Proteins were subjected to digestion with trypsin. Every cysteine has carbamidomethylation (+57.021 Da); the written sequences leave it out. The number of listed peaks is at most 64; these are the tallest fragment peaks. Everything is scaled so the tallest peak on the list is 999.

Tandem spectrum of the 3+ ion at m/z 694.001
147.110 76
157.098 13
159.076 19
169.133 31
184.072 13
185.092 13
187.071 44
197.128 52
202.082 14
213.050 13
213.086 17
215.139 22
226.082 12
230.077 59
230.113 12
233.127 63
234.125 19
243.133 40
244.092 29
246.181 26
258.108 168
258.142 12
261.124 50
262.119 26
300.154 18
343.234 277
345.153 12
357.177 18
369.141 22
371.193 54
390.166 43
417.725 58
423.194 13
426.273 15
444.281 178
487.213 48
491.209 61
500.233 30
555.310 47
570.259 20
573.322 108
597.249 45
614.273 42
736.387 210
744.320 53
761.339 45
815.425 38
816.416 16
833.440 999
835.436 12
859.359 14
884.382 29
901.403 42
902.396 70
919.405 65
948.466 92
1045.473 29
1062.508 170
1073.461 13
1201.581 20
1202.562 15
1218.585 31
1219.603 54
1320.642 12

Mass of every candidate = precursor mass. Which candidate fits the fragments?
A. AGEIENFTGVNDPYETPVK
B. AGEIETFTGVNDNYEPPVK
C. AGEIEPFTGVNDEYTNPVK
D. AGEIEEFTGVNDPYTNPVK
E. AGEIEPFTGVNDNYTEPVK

Which one? A, AGEIENFTGVNDPYETPVK. Match counts for b and y ions: 16 for A, 6 for B, 6 for C, 6 for D and 8 for E.

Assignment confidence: almost certain, 99%
Ions assigned:
y7: 833.440
y3: 343.234
y6: 736.387
y4: 444.281
y9: 1062.508
b3: 258.108
y5: 573.322
y8: 948.466
y1: 147.110
b9-NH3: 902.396
b9: 919.405
internal-PY-CO: 233.127
internal-ND: 230.077
b4: 371.193
b7-NH3: 744.320
internal-PV: 197.128
internal-PY: 261.124
y5-H2O: 555.310
b6-NH3: 597.249
b7: 761.339
internal-GE: 187.071
internal-PYE: 390.166
b6: 614.273
b9-H2O: 901.403
internal-EI: 243.133
y7-H2O: 815.425
internal-PV-CO: 169.133
y11: 1218.585
b5: 500.233
y9-NH3: 1045.473
internal-EN: 244.092
y2: 246.181
internal-NF: 262.119
internal-EI-CO: 215.139
y11-NH3: 1201.581
internal-TG: 159.076
internal-NF-CO: 234.125
internal-IEN: 357.177
internal-GEI: 300.154
internal-DP: 213.086
y7-NH3: 816.416
y4-H2O: 426.273
internal-ND-CO: 202.082
internal-DP-CO: 185.092
internal-GV: 157.098
a3: 230.113
internal-TGV: 258.142
internal-EN-H2O: 226.082